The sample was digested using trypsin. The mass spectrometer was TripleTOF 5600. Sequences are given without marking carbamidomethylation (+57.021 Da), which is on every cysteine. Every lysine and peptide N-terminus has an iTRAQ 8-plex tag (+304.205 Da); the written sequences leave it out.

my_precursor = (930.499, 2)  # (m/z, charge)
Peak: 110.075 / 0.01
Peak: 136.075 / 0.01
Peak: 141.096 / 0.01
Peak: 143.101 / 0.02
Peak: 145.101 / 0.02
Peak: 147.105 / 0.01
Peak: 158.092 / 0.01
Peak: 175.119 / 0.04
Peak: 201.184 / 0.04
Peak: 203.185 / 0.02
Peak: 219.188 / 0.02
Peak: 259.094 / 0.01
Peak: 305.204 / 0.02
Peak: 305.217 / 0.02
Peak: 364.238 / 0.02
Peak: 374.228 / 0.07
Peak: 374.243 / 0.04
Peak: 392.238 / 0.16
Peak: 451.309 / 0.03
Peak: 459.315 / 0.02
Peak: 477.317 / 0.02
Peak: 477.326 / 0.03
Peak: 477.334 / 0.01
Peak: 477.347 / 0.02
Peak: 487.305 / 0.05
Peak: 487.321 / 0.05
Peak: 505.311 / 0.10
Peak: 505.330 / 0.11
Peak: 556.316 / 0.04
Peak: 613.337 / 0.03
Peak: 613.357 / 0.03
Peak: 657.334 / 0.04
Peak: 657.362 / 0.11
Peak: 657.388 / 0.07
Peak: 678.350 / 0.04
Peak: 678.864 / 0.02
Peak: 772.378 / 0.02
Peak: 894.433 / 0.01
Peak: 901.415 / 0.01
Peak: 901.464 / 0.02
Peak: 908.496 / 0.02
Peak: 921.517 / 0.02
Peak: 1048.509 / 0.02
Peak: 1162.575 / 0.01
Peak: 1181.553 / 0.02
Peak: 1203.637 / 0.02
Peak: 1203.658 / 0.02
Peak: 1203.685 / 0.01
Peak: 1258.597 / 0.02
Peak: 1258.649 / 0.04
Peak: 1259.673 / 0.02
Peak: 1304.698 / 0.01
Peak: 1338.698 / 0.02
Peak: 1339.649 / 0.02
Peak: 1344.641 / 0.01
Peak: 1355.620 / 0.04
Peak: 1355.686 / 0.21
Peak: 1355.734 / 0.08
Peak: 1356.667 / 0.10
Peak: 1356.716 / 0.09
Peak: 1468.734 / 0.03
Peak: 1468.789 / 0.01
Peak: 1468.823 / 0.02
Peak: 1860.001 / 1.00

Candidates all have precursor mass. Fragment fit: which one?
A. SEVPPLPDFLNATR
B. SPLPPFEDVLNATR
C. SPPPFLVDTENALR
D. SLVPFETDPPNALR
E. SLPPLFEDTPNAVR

Choice E (SLPPLFEDTPNAVR). How many b and y ions match? 3 for A, 4 for B, 3 for C, 6 for D and 12 for E.

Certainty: near certain, 99%
Fragment assignments: 158.092 is y1-NH3; 175.119 is y1; 392.238 is b1; 477.334 is a2; 487.321 is b2-H2O; 505.330 is b2; 556.316 is y5; 657.362 is y6; 678.350 is y12++; 921.517 is precursor-H2O++; 1048.509 is y9; 1203.658 is b8; 1258.649 is y11; 1304.698 is b9; 1355.686 is y12; 1468.789 is y13